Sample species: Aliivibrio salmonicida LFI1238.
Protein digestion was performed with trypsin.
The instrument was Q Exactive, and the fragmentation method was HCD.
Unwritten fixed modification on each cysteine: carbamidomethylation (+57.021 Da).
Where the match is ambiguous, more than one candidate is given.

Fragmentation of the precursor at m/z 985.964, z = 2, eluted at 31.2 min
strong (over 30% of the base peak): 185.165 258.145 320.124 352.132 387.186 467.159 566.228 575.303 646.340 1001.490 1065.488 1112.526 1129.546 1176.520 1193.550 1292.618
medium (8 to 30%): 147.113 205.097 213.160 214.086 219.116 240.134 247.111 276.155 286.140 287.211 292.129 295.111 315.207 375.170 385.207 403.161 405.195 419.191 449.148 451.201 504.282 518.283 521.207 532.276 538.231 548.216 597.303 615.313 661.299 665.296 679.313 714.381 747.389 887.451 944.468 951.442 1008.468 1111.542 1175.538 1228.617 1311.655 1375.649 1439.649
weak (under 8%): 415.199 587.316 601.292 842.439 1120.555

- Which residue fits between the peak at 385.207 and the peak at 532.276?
  The observed gap, 147.069, agrees with the residue mass of phenylalanine (F), 147.068.

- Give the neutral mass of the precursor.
  It comes to 1969.913 Da, via (m/z − 1.00728) × 2.

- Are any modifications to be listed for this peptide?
  Yes. Modification entry: oxidation on M6 and oxidation on M12.

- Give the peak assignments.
  y11 (1065.488); int. DGF (320.124); y11-CH4SO (1001.490); y5 (575.303); int. DGFM[Oxidation] (467.159); y12 (1193.550); a2 (185.165); int. GFM[Oxidation] (352.132); y12-NH3 (1176.520); y6 (646.340); y3-H2O (387.186); y13 (1292.618); y2-H2O (258.145); y12-CH4SO (1129.546); y3 (405.195); y2 (276.155); y7 (747.389); b6 (679.313); y1 (147.113); y10 (1008.468); y12-H2O (1175.538); int. M[Oxidation]V-CO (219.116); y13-CH4SO (1228.617); y14-CH4SO (1375.649); int. FM[Oxidation] (295.111); int. M[Oxidation]VQ (375.170); y10-CH4SO (944.468); a5 (504.282); b2 (213.160); b6-CH4SO (615.313); b5 (532.276); y9 (951.442); b4 (385.207); int. M[Oxidation]V (247.111); int. GFM[Oxidation]V (451.201); y4 (518.283); b6-H2O (661.299); y14 (1439.649); b7-CH4SO (714.381); int. IDG (286.140); y9-CH4SO (887.451); int. GF (205.097); b8-CH4SO (842.439)

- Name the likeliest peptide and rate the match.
  #1 VIDGFM[Oxidation]VQGGGM[Oxidation]TAGLEEK - secure

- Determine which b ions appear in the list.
  b2, b4, b5 and b6.

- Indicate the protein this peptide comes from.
  Peptidyl-prolyl cis-trans isomerase (ppiB, B6EH42), residues 44 to 62.

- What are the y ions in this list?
  y1, y2, y3, y4, y5, y6, y7, y9, y10, y11, y12, y13 and y14.